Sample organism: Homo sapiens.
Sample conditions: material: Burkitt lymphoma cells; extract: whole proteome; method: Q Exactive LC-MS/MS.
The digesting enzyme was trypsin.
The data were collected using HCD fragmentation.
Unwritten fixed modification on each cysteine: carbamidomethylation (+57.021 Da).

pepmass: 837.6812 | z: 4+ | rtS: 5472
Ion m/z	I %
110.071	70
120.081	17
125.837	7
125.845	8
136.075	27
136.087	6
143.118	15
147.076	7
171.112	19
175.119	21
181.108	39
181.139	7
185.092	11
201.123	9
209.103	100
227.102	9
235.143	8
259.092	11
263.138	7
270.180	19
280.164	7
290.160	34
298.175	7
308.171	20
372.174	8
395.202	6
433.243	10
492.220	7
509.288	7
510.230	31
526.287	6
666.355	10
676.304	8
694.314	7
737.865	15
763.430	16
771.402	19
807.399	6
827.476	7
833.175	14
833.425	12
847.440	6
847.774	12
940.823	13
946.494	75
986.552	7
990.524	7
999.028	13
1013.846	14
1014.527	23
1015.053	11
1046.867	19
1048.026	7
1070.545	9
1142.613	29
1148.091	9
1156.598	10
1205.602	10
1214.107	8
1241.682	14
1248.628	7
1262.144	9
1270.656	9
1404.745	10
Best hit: HAVSDPSILDSLDLNEDEREVLINNINRR as its M+1 isotope
ID confidence: fairly high, 90%
PTMs: none
Intensity explained: 71%
Bond coverage: 12 of 28
Protein's organism: Homo sapiens
Precursor neutral mass: 3346.696 Da (M+1 peak)
Order not shown by the fragments: P6-S7, S11-D13, L14-D17, E18-R28
Matched peaks: 175.119 y1, 763.430 y12^2, 509.288 y12^3, 999.028 y16^2, 666.355 y16^3, 1156.598 y19^2, 771.402 y19^3, 1214.107 y20^2, 1270.656 y21^2, 847.440 y21^3, 946.494 y24^3, 1013.846 y26^3, 1046.867 y27^3, 1070.545 y28^3, 209.103 b2, 308.171 b3, 395.202 b4, 510.230 b5, 694.314 b7, 807.399 b8, 1048.026 y17-NH3^2, 1148.091 y19-NH3^2, 1205.602 y20-NH3^2, 1262.144 y21-NH3^2, 290.160 b3-H2O, 492.220 b5-H2O, 676.304 b7-H2O, 181.108 a2, 833.175 precursor-NH3^4, 143.118 int(AV-CO), 171.112 int(AV), 185.092 int(PS), 201.123 int(SI), 280.164 int(PSI-H2O), 298.175 int(PSI), 526.287 int(PSILD), 110.071 H immonium, 833.425 precursor-NH3^4 isotope, 847.774 y21^3 isotope